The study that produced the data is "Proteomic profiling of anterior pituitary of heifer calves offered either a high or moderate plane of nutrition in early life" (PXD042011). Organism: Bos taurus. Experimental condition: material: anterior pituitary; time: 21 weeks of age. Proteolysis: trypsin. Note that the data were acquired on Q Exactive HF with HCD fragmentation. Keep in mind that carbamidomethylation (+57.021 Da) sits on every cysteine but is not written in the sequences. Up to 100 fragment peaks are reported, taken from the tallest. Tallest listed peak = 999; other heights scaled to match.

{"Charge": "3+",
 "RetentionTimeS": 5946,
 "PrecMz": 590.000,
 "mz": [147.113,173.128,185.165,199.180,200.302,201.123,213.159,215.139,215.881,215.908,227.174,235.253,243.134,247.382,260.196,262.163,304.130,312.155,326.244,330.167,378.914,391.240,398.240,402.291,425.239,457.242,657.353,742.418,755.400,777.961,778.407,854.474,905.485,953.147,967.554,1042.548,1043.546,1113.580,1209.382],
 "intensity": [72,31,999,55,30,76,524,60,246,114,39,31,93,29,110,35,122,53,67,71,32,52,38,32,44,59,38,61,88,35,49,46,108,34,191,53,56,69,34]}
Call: VLLESIAHYLTHMLK, 99%
Modifications: none | Theoretical neutral mass: 1766.9753 Da | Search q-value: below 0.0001 | Protein match: Cysteine--tRNA ligase, cytoplasmic (CARS1, A0AAF6DLF4) | Position in protein: 637-651 | Neutral mass: 1766.978 Da | Order taken from the database: V1-L2, S5-I6, L10-H12
Explained peaks:
147.113: y1
260.196: y2
391.240: y3
742.418: y6
905.485: y7
1042.548: y8
1113.580: y9
657.353: y11++
778.407: y13++
213.159: b2
326.244: b3
185.165: a2
173.128: int. SI-CO
199.180: int. LL-CO
201.123: int. SI
215.139: int. LT
227.174: int. LL
243.134: int. LE
312.155: int. LES-H2O
330.167: int. LES
1043.546: y8 isotope